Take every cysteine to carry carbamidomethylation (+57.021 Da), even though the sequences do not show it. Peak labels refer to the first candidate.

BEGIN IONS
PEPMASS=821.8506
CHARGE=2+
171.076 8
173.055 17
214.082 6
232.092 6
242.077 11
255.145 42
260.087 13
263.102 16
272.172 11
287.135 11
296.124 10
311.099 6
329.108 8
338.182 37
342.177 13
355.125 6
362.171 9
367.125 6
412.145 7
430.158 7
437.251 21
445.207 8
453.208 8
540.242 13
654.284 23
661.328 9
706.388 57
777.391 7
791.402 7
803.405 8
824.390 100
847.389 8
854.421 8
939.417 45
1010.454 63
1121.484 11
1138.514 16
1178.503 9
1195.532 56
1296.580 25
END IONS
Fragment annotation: b2 (173.055), a3 (232.092), b3-H2O (242.077), b3 (260.087), internal TGQ (287.135), b4-H2O (329.108), y2 (338.182), b5-H2O (430.158), y3 (453.208), y4 (540.242), y5 (654.284), y7 (824.390), y8 (939.417), y9 (1010.454), y10-NH3 (1121.484), y10 (1138.514), y11-NH3 (1178.503), y11 (1195.532), y12 (1296.580)
Top hit: DGSSTGQADGLNSDRY (prob. 0.99)
Mods: none
Elemental formula: C64H99N21O30
Theoretical neutral mass: 1641.6867 Da
Precursor error: -0.0 ppm
Explained intensity: 64%
Observed mass: 1641.687 Da
Order not shown by the fragments: D1-G2, G10-L11, R15-Y16

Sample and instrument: Sample origin: Caenorhabditis elegans. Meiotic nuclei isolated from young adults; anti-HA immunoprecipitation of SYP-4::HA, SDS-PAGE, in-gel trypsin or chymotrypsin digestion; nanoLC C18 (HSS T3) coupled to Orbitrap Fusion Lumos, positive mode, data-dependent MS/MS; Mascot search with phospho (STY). Conditions of this sample: strain: syp-4::ha(ie29); gfp::cosa-1(meIs8); genotype: HA-tagged SYP-4, GFP-tagged COSA-1; material: meiotic nuclei from germline; time: young adult (48 hours after L1); medium: peptone-enriched nematode growth medium with E. coli OP50; treatment: bait: anti-HA antibody (SYP-4::HA); extract: anti-HA immunoprecipitation, in-gel digestion. Proteins were digested with chymotrypsin.